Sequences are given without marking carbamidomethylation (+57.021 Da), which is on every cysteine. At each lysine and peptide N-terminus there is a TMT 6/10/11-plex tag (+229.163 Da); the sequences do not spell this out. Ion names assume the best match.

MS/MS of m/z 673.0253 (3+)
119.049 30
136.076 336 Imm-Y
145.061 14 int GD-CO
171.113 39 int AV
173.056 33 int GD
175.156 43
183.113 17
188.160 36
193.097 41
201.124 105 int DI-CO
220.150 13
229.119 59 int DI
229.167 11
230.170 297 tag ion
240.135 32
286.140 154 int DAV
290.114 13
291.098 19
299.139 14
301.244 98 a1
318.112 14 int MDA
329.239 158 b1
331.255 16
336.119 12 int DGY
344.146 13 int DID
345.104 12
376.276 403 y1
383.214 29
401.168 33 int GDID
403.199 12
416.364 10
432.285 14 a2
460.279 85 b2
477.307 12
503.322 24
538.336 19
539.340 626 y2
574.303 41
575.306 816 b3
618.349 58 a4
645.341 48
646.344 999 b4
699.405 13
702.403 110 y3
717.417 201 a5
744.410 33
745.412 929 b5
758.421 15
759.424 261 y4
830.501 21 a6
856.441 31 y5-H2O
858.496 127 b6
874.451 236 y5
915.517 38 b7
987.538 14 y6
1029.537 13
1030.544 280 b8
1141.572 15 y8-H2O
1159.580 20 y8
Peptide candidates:
- VMDAVIGDIDGYYK: 99%
Formula: C86[13C]8H147N17[15N]2O27S; Theoretical neutral mass: 2016.0644 Da; Matched intensity: 92%; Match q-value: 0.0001; Source protein: Myoglobin (mb, Q6VN46); Protein positions: 128-141; Taxon: Danio rerio

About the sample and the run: In terms of species, the sample is from Danio rerio. Recorded for this sample: material: liver; time: 21 days exposure. The protein sample was treated with trypsin for digestion. Measurements were performed with Q Exactive as the instrument.